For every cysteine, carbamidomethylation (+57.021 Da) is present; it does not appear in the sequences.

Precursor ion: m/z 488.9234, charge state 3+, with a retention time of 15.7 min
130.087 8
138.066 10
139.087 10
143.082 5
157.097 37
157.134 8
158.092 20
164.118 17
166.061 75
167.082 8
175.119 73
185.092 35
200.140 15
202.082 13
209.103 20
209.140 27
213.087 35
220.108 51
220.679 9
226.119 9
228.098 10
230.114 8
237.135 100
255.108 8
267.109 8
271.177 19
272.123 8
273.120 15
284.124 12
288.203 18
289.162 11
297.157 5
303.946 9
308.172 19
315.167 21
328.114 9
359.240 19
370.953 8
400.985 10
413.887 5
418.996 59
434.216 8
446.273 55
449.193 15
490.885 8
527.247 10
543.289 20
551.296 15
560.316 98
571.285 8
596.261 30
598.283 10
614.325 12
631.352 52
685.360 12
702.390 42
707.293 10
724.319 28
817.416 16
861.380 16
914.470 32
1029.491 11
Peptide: VHAKDPDAANSAIR 99%
Mods: none
Bonds covered: 12 of 13
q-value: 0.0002
Source protein: Cadherin 11 (CDH11, B8K205)
Taxon: Equus caballus
Order not shown by the fragments: V1-H2
Fragment matches: 237.135 [b2]; 560.316 [y5]; 175.119 [y1]; 446.273 [y4]; 631.352 [y6]; 702.390 [y7]; 213.087 [int(DP)]; 185.092 [int(DP-28)]; 914.470 [y9]; 209.140 [a2]; 315.167 [int(AKD)]; 158.092 [y1-17]; 209.103 [int(HA)]; 543.289 [y5-17]; 359.240 [y3]; 308.172 [b3]; 271.177 [y2-17]; 288.203 [y2]; 817.416 [y8]; 551.296 [b5]; 273.120 [int(ANS)]; 200.140 [int(AK)]; 202.082 [int(NS)]; 284.124 [int(PDA)]; 614.325 [y6-17]; 685.360 [y7-17]; 1029.491 [y10]; 328.114 [int(DPD)]; 255.108 [int(ANS-18)]; 143.082 [int(AA)]

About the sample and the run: Source species: Equus caballus. Conditions of this sample: material: synovial fluid; health: osteochondrosis; extract: ProteoMiner low-abundance protein enrichment, on-bead tryptic digest. Digestion enzyme: trypsin. The peptides were measured on Q Exactive.